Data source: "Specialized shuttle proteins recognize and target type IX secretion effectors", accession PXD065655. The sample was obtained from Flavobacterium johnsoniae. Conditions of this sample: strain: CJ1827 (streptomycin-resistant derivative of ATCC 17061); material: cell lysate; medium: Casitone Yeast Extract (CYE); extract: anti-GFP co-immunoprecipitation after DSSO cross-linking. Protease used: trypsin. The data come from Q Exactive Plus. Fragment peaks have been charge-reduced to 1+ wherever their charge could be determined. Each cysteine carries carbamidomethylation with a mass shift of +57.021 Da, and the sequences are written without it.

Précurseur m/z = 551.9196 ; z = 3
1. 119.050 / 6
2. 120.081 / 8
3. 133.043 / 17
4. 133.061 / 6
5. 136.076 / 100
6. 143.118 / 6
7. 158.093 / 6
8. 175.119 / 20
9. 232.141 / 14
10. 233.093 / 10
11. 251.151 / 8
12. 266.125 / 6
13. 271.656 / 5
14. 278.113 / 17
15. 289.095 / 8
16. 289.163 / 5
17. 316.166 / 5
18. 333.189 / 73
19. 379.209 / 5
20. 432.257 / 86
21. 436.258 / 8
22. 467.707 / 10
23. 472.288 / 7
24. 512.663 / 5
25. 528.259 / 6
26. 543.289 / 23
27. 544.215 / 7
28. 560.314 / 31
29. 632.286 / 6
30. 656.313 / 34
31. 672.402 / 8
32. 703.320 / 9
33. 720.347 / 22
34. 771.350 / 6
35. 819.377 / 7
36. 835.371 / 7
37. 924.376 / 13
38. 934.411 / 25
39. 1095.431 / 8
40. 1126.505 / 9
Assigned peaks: 175.119 (y1), 232.141 (y2), 333.189 (y3), 432.257 (y4), 560.314 (y5), 720.347 (y6), 835.371 (y7), 1126.505 (y9), 632.286 (y10++), 278.113 (b2), 528.259 (b4), 656.313 (b5), 819.377 (b6), 934.411 (b7), 467.707 (b7++), 158.093 (y1-NH3), 316.166 (y3-NH3), 543.289 (y5-NH3), 271.656 (y5-H2O++), 703.320 (y6-NH3), 251.151 (int. LH), 266.125 (int. HQ), 289.095 (int. CQ), 379.209 (int. LHQ), 544.215 (int. HQYD), 133.043 (imm C(cam)), 136.076 (imm Y)
Suggested sequence: YNLHQYDCQVTGR [confident]
Molecular formula: C70H104N22O23S; Calculated mass: 1652.7365 Da; Matched intensity: 85%; Bond coverage: 11 of 12; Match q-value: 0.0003; Neutral mass: 1652.737 Da; Order not shown by the fragments: Y1-N2